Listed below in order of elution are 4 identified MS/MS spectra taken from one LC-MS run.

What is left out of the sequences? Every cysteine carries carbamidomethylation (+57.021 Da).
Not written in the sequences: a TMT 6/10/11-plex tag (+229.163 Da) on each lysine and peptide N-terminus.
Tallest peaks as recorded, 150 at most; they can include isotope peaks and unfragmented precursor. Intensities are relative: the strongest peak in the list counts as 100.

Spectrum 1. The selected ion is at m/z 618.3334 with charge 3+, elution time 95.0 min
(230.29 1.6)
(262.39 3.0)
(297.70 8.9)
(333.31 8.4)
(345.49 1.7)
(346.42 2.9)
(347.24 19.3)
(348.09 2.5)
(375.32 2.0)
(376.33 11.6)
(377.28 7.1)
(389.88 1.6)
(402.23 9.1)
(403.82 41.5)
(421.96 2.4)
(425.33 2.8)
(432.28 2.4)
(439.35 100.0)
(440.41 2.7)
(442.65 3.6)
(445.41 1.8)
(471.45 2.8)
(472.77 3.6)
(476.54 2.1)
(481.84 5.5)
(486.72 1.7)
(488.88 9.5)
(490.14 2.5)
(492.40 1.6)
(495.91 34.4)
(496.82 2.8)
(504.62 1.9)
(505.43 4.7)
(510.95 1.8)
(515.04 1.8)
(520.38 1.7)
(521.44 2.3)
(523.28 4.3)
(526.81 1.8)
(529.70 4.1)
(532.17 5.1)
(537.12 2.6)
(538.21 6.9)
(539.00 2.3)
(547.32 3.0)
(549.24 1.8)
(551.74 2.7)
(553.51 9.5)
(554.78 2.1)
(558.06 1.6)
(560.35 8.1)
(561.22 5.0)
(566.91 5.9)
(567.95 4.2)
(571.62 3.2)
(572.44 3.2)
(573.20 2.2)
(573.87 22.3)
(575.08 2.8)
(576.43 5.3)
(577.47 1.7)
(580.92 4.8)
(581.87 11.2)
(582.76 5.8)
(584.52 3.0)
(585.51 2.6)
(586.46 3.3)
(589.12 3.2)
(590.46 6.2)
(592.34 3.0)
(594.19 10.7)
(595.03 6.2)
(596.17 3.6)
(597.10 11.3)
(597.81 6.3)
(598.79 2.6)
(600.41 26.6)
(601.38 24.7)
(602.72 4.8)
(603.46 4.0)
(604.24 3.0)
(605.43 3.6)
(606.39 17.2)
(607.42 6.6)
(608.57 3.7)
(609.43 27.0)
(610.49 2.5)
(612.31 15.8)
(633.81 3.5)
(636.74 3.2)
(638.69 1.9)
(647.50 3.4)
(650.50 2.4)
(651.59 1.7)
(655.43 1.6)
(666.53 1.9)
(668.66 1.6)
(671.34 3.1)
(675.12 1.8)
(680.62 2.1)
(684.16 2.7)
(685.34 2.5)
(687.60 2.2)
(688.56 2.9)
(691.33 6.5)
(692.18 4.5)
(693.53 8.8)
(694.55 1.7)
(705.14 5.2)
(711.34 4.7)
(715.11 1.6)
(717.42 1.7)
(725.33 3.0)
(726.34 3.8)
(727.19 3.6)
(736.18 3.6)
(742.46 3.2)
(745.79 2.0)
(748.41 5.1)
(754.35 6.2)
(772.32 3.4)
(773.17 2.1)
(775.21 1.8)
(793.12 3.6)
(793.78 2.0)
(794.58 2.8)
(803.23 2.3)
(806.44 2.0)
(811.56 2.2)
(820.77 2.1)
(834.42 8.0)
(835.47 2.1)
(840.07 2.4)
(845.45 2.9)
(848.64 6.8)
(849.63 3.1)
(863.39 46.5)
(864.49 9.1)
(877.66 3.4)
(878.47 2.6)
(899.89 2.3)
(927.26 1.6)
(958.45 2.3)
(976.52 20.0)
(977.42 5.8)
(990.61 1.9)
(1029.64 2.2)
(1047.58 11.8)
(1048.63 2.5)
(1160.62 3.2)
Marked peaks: [(297.70, "b4++"), (347.24, "b5++"), (403.82, "b6++"), (439.35, "b7++"), (488.88, "y9++"), (495.91, "b8++"), (553.51, "b9++"), (560.35, "y5+"), (576.43, "b4-H2O+"), (577.47, "b4-H2O+ M+1"), (581.87, "b10++"), (612.31, "precursor-H2O+++"), (691.33, "y6+"), (693.53, "b5+"), (694.55, "b5+ M+1"), (748.41, "y7+"), (863.39, "y8+"), (864.49, "y8+ M+1"), (877.66, "b7+"), (976.52, "y9+"), (977.42, "y9+ M+1"), (1047.58, "y10+"), (1048.63, "y10+ M+1"), (1160.62, "y11+")]
Match: VGHAVLAIN(deam)GMDVNGR (0.99)
Modifications: deamidation on N9
Monoisotopic mass: 1851.9828 Da
Error: -2.4 ppm
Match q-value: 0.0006
Organism: Homo sapiens
Neutral mass: 1851.978 Da
Residues the ladder does not order: V1-A4, D12-R16

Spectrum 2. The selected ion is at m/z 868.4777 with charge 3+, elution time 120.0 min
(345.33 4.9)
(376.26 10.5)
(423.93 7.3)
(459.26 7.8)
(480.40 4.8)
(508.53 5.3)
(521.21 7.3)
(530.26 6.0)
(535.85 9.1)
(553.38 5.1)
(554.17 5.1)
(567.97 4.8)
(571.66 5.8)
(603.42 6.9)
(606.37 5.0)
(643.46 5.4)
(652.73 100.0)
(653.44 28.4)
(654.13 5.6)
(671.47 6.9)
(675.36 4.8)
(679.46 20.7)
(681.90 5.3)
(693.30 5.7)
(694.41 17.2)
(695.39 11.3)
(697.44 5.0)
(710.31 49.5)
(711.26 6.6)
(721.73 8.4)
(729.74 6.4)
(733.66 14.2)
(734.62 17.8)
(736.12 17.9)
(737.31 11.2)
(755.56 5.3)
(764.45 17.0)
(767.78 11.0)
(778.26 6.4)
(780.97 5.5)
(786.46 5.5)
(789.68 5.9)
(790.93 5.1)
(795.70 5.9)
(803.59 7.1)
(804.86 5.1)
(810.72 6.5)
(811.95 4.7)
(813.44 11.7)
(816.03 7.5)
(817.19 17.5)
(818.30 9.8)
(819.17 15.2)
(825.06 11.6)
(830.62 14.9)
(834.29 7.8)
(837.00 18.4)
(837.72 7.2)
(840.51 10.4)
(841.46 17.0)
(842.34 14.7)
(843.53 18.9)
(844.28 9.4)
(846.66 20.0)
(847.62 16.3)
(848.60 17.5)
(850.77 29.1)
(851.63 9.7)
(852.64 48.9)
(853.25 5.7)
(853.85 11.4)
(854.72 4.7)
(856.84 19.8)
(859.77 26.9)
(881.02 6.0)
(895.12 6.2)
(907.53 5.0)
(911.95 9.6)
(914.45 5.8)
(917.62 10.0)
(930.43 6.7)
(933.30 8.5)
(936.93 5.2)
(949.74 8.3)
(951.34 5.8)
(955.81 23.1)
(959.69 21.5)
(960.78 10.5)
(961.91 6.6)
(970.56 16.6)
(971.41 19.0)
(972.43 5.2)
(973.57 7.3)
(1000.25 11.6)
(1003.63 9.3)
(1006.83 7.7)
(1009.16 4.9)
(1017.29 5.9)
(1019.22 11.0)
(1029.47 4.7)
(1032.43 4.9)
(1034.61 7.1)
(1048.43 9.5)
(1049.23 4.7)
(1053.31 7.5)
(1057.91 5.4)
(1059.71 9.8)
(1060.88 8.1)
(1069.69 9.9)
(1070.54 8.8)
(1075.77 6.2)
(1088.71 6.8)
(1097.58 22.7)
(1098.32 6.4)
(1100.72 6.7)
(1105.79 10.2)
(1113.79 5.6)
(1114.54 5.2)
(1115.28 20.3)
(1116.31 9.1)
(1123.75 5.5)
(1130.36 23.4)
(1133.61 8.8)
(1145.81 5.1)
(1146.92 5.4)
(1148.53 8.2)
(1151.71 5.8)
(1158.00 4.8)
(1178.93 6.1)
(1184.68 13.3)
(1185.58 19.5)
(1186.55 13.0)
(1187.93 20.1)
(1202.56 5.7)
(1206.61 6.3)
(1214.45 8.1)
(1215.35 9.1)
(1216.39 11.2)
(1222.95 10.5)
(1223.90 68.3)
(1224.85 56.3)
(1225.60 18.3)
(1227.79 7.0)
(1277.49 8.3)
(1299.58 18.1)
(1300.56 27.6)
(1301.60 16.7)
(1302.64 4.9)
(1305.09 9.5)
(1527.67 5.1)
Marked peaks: [(345.33, "b1+"), (376.26, "y1+"), (652.73, "y8++"), (694.41, "b4+"), (710.31, "y9++"), (733.66, "y2+"), (767.78, "y10++"), (813.44, "b13-H2O++ or a5+"), (817.19, "y11++"), (841.46, "b5+"), (846.66, "y3+"), (959.69, "y4+"), (960.78, "y4+ M+1"), (970.56, "b6+"), (1048.43, "y15++"), (1069.69, "b7+"), (1145.81, "y6+"), (1184.68, "b8+"), (1299.58, "b9+")]
Match: DYGEFEVDDGTSVLLKK as its M+1 isotope (0.99)
Modifications: only the fixed ones
Monoisotopic mass: 2601.4146 Da
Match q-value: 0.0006
Organism: Homo sapiens
Neutral mass: 2602.411 Da (M+1 peak)
Residues the ladder does not order: G3-E4, G10-T11, S12-V13

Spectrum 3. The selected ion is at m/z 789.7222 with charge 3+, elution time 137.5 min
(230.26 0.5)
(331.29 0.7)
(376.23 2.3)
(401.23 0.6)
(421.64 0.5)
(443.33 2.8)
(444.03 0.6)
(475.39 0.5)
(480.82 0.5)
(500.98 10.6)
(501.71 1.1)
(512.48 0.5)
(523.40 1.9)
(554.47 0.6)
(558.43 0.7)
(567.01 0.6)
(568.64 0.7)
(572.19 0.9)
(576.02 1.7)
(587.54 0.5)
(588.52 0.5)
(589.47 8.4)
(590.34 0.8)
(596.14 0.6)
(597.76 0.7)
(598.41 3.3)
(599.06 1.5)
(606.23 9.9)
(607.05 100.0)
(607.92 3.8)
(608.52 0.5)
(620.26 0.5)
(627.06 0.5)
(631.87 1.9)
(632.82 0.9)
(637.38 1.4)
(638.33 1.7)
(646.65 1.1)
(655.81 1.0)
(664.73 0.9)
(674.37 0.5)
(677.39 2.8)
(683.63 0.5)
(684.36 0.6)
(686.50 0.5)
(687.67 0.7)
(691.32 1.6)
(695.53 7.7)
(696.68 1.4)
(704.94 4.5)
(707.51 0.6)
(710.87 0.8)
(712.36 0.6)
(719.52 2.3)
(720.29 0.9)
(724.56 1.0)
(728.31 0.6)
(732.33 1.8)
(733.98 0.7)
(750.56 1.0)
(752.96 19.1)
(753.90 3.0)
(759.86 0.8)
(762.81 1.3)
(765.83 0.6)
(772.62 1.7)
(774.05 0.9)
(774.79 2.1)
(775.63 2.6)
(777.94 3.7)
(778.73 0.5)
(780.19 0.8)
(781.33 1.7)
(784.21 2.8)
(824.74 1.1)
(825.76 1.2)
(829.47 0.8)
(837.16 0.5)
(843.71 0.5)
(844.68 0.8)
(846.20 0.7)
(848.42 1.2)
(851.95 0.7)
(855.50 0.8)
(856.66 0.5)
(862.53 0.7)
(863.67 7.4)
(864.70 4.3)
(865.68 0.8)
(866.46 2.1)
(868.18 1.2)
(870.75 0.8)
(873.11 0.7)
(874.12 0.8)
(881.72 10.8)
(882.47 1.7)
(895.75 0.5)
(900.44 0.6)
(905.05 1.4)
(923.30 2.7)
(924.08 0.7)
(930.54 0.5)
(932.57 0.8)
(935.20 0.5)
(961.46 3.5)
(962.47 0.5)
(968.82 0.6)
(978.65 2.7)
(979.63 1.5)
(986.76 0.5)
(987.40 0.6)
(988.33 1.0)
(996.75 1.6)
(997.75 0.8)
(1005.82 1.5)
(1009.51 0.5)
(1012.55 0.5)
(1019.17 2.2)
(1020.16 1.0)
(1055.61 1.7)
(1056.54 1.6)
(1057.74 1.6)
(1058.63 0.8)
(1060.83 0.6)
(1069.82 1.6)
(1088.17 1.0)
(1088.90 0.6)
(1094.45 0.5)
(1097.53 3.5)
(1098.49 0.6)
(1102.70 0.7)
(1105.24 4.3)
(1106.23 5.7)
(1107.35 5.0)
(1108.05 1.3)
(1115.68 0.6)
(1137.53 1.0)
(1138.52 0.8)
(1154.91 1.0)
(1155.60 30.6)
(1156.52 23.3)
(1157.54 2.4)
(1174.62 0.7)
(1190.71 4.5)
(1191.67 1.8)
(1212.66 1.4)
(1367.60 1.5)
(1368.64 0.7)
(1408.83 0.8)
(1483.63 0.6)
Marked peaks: [(376.23, "y1+"), (606.23, "b3+"), (607.05, "y8++"), (695.53, "b10++"), (719.52, "b4+"), (752.96, "b11++"), (863.67, "y5+"), (864.70, "y5+ M+1"), (881.72, "y13++"), (923.30, "b14++"), (978.65, "y6+"), (979.63, "y6+ M+1"), (1019.17, "y15++"), (1097.53, "y7-H2O+"), (1098.49, "y7-H2O+ M+1"), (1155.60, "b8+"), (1156.52, "b8+ M+1")]
Match: TCDISFSDPDDLLNFK with a sodium ion in place of a proton (+21.982 Da); the site is not settled (0.90)
Organism: Homo sapiens
Neutral mass: 2366.145 Da

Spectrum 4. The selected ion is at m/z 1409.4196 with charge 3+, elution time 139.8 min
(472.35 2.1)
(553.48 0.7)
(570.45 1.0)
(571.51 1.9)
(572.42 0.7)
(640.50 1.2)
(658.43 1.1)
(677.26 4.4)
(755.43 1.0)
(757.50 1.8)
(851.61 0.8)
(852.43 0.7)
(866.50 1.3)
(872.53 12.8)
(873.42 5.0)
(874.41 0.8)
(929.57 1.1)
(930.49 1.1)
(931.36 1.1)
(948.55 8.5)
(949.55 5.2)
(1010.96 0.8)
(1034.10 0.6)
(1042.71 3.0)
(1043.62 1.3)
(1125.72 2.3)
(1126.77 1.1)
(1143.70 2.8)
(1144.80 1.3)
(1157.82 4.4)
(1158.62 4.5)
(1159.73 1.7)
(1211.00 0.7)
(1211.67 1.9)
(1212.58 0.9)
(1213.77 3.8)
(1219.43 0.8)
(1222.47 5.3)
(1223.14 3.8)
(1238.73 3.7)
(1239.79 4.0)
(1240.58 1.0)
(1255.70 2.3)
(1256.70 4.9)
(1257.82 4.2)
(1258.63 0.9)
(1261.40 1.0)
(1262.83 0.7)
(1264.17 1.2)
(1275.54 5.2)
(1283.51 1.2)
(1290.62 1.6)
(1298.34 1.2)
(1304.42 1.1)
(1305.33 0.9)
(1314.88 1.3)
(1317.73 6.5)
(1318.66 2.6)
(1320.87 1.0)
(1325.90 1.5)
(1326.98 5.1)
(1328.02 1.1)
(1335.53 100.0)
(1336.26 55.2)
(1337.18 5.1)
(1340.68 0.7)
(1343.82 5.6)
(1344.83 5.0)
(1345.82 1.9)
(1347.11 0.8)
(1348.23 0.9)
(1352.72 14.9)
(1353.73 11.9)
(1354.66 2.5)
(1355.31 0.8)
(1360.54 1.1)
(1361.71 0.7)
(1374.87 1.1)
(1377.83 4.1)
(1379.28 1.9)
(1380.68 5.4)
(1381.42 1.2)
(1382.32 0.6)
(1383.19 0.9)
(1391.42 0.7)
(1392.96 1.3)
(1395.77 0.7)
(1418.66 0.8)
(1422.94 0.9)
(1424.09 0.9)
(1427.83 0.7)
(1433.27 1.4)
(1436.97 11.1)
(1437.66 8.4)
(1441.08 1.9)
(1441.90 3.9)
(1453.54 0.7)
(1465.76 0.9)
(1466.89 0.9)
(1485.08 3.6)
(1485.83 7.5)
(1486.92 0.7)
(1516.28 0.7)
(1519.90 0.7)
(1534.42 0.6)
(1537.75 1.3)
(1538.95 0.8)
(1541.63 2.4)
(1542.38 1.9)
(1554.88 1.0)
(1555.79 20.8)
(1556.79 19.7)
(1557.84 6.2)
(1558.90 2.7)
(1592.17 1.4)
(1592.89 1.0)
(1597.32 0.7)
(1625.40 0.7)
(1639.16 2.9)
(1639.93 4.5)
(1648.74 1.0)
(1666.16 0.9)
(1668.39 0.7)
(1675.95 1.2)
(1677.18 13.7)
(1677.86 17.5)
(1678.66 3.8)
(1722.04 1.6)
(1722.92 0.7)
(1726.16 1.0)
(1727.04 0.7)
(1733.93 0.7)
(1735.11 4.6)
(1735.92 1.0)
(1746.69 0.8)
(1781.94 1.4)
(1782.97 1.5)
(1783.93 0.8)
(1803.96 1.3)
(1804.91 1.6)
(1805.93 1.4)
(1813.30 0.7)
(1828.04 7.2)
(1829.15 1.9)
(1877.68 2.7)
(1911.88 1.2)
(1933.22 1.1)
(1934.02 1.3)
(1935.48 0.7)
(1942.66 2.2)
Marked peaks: [(472.35, "b2+"), (872.53, "b6+"), (873.42, "b6+ M+1"), (948.55, "y10+"), (949.55, "y10+ M+1"), (1042.71, "b8+"), (1043.62, "b8+ M+1"), (1125.72, "b9-H2O+"), (1126.77, "b9-H2O+ M+1"), (1143.70, "b9+"), (1144.80, "b9+ M+1"), (1157.82, "y24++"), (1158.62, "y12+"), (1159.73, "y12+ M+1"), (1222.47, "y25++"), (1255.70, "y13+"), (1256.70, "b10+"), (1257.82, "b10+ M+1"), (1335.53, "y27++"), (1343.82, "b11+"), (1344.83, "b11+ M+1"), (1352.72, "y14+"), (1353.73, "y14+ M+1"), (1436.97, "b26++"), (1541.63, "y31++"), (1555.79, "b13+"), (1556.79, "b13+ M+1"), (1677.18, "y34++")]
Match: LEVSVDGLTLSPDPEERPGAEGAPLLPPPLPPPSPPGSGR as its M+2 isotope (0.99)
Modifications: only the fixed ones
Monoisotopic mass: 4223.2317 Da
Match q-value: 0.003
Organism: Homo sapiens
Neutral mass: 4225.237 Da (M+2 peak)
Residues the ladder does not order: L1-E2, V3-D6, G7-L8, P12-D13, P14-E15, R17-L26, P29-L30, P31-R40

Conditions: Biological source: Homo sapiens. enzyme=trypsin. Mass spectrometer Orbitrap Fusion Lumos, fragmentation CID. The fragment scans are low resolution (about ±0.5 m/z).